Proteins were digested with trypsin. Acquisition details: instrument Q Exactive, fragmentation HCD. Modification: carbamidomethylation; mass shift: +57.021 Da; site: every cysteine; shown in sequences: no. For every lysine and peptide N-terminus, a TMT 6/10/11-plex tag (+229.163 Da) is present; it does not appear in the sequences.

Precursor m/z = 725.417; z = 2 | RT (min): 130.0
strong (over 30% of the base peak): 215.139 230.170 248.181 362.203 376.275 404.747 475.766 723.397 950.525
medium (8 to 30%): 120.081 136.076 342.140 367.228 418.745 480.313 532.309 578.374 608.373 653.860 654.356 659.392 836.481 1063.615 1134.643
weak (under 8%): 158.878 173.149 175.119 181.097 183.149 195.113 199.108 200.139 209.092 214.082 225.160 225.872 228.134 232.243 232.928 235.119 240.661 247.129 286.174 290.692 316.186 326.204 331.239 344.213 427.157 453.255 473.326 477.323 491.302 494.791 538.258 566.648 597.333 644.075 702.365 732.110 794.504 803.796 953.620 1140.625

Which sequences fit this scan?
HLQDINIATPV [0.99]

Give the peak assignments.
y2 = 215.139, y3 = 316.186, b1 = 367.228, b2 = 480.313, b3 = 608.373, b4 = 723.397, b5 = 836.481, b5++ = 418.745, b6 = 950.525, b6++ = 475.766, b7 = 1063.615, b7++ = 532.309, b8 = 1134.643, internal-TP-H2O = 181.097, internal-TP = 199.108, internal-IN-CO = 200.139, internal-IN = 228.134, internal-IAT = 286.174, tag ion = 230.170